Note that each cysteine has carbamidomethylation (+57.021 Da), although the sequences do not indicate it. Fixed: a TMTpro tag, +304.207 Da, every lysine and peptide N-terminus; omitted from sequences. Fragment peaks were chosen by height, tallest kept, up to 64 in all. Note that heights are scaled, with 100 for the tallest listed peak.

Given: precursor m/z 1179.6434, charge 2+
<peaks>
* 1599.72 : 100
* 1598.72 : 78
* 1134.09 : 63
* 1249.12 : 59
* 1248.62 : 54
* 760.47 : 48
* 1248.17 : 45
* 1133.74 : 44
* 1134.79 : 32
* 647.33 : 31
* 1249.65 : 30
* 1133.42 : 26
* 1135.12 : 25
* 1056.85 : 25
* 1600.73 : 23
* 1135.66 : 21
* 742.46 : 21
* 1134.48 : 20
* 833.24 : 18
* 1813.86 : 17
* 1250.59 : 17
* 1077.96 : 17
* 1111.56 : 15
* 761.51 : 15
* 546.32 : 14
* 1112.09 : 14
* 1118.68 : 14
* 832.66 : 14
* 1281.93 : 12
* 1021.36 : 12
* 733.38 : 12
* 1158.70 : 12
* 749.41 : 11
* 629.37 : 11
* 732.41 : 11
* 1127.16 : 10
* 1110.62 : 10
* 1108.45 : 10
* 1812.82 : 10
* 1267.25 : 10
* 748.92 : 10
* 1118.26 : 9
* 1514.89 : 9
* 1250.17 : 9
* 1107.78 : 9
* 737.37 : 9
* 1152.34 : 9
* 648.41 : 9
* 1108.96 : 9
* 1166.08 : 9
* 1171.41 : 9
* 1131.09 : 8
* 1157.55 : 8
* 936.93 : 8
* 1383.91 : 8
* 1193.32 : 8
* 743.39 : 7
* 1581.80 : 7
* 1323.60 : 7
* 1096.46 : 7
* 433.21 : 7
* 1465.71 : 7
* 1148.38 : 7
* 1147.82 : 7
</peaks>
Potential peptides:
1. QITIPSQEQEYSQKA: secure, 99%
PTMs: only the fixed ones
Precursor mass error: -0.1 ppm
Specificity: one end was not made by the enzyme
Peak annotations:
ion	m/z
y11	1598.72
b4	760.47
b3	647.33
b4-H2O	742.46
b4 13C	761.51
b2	546.32
b3-H2O	629.37
a4	732.41
y13	1812.82
y4	737.37
b3 13C	648.41
prec-NH3^2	1171.41
y7	1157.55
y11-NH3	1581.80
b1	433.21

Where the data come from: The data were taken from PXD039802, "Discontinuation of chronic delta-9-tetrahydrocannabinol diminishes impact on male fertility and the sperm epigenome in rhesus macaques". Sample: Macaca mulatta. Adult male rhesus macaques consumed daily THC edibles with stepwise dose increases, then stopped THC; each animal served as its own control. Seminal fluid was sampled before THC, at moderate and heavy THC doses, and after discontinuation, and compared by TMT quantitative proteomics. Experimental condition: run type: fraction series; material: seminal fluid; mixed conditions: pre-THC, moderate THC, heavy THC and post-discontinuation samples plus pooled reference. The proteins had been digested by trypsin. Acquisition instrument: Orbitrap Fusion. Fragment m/z values are accurate only to about 0.5.